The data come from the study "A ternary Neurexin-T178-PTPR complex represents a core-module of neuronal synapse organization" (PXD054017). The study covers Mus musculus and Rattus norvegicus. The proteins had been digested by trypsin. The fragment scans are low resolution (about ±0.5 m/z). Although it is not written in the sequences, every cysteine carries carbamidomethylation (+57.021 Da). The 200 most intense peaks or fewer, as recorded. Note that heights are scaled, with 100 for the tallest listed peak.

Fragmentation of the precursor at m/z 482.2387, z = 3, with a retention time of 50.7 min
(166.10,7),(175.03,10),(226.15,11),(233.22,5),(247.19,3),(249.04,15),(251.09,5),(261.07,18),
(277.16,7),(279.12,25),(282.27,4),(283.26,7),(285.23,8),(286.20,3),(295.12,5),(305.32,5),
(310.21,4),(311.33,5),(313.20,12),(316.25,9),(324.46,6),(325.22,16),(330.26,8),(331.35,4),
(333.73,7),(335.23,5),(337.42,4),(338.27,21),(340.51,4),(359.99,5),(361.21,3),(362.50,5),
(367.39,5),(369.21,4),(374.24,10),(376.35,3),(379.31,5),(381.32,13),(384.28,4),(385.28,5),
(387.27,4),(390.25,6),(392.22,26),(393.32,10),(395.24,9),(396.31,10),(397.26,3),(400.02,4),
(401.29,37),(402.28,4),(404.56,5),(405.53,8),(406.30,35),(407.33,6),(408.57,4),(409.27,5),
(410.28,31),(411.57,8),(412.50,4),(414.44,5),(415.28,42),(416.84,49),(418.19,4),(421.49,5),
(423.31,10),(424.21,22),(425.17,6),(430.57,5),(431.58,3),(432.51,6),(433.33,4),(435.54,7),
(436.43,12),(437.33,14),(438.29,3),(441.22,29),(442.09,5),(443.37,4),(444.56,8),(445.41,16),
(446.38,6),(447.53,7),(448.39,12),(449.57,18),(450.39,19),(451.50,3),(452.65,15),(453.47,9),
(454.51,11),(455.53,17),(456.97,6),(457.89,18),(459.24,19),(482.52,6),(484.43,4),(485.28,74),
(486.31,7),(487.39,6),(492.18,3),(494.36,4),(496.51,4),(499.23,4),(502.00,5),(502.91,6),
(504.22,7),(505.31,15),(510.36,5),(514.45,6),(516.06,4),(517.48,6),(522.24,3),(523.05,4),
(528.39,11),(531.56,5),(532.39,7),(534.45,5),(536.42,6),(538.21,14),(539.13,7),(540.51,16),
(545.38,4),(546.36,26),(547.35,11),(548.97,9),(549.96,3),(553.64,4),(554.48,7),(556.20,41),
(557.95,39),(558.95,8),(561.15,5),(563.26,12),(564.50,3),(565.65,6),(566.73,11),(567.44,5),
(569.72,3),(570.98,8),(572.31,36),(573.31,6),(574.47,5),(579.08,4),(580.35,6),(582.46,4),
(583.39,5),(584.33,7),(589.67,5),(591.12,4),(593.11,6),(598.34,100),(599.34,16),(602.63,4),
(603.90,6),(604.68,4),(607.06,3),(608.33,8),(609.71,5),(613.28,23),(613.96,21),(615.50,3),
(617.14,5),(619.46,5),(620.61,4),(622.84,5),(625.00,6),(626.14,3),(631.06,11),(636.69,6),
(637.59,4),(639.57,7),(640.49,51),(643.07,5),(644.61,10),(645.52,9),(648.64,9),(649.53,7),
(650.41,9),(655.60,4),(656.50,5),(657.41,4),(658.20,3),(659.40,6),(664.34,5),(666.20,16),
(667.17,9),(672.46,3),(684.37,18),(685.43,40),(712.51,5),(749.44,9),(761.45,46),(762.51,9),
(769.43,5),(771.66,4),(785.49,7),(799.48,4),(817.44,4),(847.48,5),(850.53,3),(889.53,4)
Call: [+27.9949]-HFQDKYLFYR
Confidence in the match: 0.90
Molecular formula: C70H93N17O17; Calculated monoisotopic mass: 1443.6935 Da; Error: +0.5 ppm; Bond coverage: 9 of 9; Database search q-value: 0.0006; Residues the ladder does not order: none
Fragment annotation: b1 166.10, y1 175.03, b2 313.20, y2 338.27, y5++ 381.32, b6-H2O++ 415.28, b6++ or b3-NH3 424.21, b3 441.22, b3 isotope 442.09, y6++ 445.41, y3 485.28, y3 isotope 486.31, b4-H2O 538.21, b4 556.20, y8++ 566.73, y4 598.34, y4 isotope 599.34, y9++ 640.49, b5 684.37, y5 761.45, y5 isotope 762.51, y6 889.53